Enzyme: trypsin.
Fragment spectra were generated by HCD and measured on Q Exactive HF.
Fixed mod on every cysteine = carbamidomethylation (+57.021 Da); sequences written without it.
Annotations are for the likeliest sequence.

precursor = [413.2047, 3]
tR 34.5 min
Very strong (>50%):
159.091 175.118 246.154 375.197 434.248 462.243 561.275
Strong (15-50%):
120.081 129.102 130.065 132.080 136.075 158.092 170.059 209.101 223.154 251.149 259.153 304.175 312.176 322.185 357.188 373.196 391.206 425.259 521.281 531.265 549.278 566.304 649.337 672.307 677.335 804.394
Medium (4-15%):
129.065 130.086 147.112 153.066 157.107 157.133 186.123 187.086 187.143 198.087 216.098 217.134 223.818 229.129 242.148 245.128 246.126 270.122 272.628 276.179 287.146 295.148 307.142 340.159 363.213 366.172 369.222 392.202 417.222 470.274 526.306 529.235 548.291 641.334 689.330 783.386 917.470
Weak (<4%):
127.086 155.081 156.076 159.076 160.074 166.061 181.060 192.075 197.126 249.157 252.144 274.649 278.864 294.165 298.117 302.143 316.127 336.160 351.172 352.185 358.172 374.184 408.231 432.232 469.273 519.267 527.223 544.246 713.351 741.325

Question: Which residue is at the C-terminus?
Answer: That is arginine (R).

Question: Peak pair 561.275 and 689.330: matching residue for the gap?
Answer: The observed gap, 128.055, agrees with the residue mass of glutamine (Q), 128.059.

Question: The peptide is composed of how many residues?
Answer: 10 residues long.

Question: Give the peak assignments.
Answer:
- y1, 175.12
- y2, 246.15
- y3, 375.20
- y4, 561.28
- y5, 689.33
- b2, 304.18
- b3, 391.21
- b4, 462.24
- b5, 549.28
- b6, 677.34
- y1-H2O, 157.11
- y1-NH3, 158.09
- y2-NH3, 229.13
- y3-H2O, 357.19
- y3-NH3, 358.17
- y4-NH3, 544.25
- y4-NH3^2, 272.63
- y5-NH3, 672.31
- b2-NH3, 287.15
- b3-H2O, 373.20
- b3-NH3, 374.18
- b5-H2O, 531.27
- a2, 276.18
- a3, 363.21
- a4, 434.25
- a5, 521.28
- a6, 649.34
- internal-SA, 159.08
- internal-SQ-H2O, 198.09
- internal-SQ, 216.10
- internal-WE-H2O, 298.12
- internal-WE, 316.13
- immonium F, 120.08
- immonium W, 159.09

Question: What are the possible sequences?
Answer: RFSASQWEAR
Match confidence: very strong, 99%
Probable co-eluting peptide: LAHLYDTLHR, 3+, precursor 413.56. Ions: y2 312.18, b3 322.19, y3 425.26, y4 526.31, y5 641.33, y6 804.39